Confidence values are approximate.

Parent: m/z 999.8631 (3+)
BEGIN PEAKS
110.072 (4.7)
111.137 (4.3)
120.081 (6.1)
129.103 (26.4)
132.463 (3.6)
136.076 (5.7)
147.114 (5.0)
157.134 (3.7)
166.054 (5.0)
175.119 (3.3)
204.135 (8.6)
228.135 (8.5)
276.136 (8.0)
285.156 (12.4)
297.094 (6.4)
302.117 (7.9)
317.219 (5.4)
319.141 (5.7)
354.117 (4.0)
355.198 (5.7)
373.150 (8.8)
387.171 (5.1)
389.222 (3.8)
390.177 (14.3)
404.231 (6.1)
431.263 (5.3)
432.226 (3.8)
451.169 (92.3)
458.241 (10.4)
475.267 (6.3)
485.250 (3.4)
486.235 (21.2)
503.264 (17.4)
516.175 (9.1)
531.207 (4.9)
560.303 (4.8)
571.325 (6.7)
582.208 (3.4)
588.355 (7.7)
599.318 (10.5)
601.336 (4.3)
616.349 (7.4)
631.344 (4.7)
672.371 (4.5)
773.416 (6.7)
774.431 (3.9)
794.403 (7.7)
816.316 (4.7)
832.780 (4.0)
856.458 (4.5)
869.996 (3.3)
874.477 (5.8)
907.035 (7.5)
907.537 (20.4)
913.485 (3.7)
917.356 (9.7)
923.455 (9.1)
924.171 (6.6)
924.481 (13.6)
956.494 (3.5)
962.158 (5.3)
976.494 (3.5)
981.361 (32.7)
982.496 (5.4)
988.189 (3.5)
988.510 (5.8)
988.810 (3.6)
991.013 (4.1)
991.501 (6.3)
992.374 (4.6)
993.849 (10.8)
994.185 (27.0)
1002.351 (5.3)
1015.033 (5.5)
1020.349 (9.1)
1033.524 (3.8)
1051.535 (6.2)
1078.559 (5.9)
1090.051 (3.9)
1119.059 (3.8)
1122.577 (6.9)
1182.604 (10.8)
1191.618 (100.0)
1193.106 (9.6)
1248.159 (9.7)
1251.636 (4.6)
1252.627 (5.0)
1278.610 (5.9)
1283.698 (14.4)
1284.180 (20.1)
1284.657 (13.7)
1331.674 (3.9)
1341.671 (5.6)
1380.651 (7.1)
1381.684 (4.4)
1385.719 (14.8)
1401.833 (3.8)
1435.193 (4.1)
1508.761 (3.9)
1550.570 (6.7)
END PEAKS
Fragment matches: y21^2+ = 1191.618, prec-NH3^3+ = 994.185, y1-H2O = 129.103, b5-NH3 = 486.235, b5 = 503.264, y25^2+ = 1385.719, NGFA internal = 390.177, b3 = 285.156, y21-H2O^2+ = 1182.604, prec-H2O^3+ = 993.849, b6-NH3 = 599.318, y22^2+ = 1248.159, y8 = 923.455, y2 = 204.135, b2 = 228.135, GFA internal = 276.136, a6 = 588.355, y7 = 794.403, b6 = 616.349, y12 = 1380.651, y10 = 1122.577, a5 = 475.267, y9 = 1051.535, a4 = 404.231, imm. F = 120.081, y19^2+ = 1078.559, imm. Y = 136.076, PEK internal = 355.198, NGF internal = 319.141, y3 = 317.219, y4 = 431.263, y1 = 147.114, y5 = 560.303, y6 = 631.344, y11 = 1251.636, PEKFVA internal = 672.371, PEKFV internal = 601.336, y13 = 1508.761, y9-H2O = 1033.524, b4 = 432.226, GFAI internal = 389.222, b5-H2O = 485.250
ID: LNGFAIPEKFVATTKEEAKEYAENLGK 99%
Modified residues: none
Molecular formula: C136H213N33O43
Theoretical neutral mass: 2996.5495 Da
Mass error: +6.0 ppm
Bonds covered: 19 of 26
Source protein: acetate--CoA ligase (ADP-forming) (acd, Q6M0L7)
Protein positions: 500-526
Species: Methanococcus maripaludis
Observed mass: 2996.567 Da
Order taken from the database: L1-N2, P7-E8, K9-T14

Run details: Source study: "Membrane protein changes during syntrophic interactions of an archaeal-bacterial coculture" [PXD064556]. Organisms in this study: Nitratidesulfovibrio vulgaris str. Hildenborough and Methanococcus maripaludis S2. Protease used: trypsin. Precursors were fragmented using HCD; instrument: Orbitrap Exploris 480.